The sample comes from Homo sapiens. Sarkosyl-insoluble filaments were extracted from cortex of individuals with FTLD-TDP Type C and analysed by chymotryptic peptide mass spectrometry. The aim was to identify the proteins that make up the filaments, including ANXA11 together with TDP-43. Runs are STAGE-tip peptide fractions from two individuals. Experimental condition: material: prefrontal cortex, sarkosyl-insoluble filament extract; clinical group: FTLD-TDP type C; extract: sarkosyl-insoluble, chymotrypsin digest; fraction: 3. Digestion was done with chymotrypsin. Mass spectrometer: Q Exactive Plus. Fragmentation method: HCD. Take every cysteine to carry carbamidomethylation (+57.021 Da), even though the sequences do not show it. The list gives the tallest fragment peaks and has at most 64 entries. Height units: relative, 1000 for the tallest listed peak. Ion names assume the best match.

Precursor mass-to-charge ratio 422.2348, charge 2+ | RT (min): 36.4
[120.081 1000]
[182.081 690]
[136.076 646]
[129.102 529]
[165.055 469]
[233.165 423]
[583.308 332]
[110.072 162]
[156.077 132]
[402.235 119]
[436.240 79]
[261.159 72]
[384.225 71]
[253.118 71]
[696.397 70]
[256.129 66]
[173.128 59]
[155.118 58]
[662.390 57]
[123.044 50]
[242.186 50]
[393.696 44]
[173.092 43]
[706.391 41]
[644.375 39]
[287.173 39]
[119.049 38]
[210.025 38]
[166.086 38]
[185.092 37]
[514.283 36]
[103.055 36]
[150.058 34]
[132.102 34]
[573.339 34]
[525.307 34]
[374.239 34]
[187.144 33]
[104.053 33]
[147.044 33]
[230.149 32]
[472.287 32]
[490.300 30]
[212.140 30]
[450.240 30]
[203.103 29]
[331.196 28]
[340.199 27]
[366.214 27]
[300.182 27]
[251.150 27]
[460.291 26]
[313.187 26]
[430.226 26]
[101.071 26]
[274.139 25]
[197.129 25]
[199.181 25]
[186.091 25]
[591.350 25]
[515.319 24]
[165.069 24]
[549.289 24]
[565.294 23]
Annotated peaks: y1+ = 182.081, y2+ = 253.118, y5+ = 583.308, y6+ = 696.397, b2+ = 261.159, b4+ = 490.300, b5+ = 591.350, b6+ = 662.390, y5-H2O+ = 565.294, b4-H2O+ = 472.287, b5-H2O+ = 573.339, b5-H2O++ = 287.173, b6-H2O+ = 644.375, a2+ = 233.165, int. TA = 173.092, int. TT-H2O = 185.092, int. TT = 203.103, int. KT-H2O = 212.140, int. KT = 230.149, int. IK = 242.186, int. TTA-H2O = 256.129, int. TTA = 274.139, int. KTT-H2O = 313.187, int. KTT = 331.196, int. KTTA = 402.235, imm F = 120.081, imm Y = 136.076
Sequence: FIKTTAY [99%]
Modified residues: none; Explained intensity: 62%; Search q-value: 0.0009; Protein: Leucine--tRNA ligase, mitochondrial (LARS2, Q15031); Organism: Homo sapiens; Neutral mass: 842.455 Da